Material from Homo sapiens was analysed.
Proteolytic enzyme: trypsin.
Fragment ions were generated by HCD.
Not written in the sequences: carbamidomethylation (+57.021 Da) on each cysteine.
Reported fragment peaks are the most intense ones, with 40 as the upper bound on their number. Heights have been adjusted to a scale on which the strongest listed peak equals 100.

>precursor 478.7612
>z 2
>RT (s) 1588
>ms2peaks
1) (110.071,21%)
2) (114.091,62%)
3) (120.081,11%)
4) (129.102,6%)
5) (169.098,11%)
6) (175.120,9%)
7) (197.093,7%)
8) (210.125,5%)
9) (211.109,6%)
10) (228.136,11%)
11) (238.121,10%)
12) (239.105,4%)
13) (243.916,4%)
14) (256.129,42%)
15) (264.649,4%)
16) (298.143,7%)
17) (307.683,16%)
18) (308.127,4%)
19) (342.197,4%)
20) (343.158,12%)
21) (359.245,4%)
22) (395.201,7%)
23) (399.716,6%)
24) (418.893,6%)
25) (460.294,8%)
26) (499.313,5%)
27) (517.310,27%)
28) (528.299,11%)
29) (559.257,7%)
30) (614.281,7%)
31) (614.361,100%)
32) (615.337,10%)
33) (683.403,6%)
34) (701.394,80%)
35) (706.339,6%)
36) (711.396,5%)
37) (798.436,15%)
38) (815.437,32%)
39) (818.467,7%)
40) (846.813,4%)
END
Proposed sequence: (ac)-VNSPGTLAR
Estimated confidence: very strong, 99%
Modified residues: acetylation on the N-terminus; Formula: C40H69N13O14; Mass error: -0.9 ppm; Protein: Smoothelin (SMTN, P53814); Precursor neutral mass: 955.508 Da; Residues the ladder does not order: L7-A8
Ion assignments:
| m/z | ion |
|---|---|
| 614.361 | y6 |
| 701.394 | y7 |
| 114.091 | a1 |
| 256.129 | b2 |
| 815.437 | y8 |
| 517.310 | y5 |
| 307.683 | y6^2 |
| 343.158 | b3 |
| 228.136 | a2 |
| 238.121 | b2-H2O |
| 175.120 | y1 |
| 460.294 | y4 |
| 399.716 | y8-NH3^2 |
| 342.197 | y7-H2O^2 |
| 239.105 | b2-NH3 |
| 359.245 | y3 |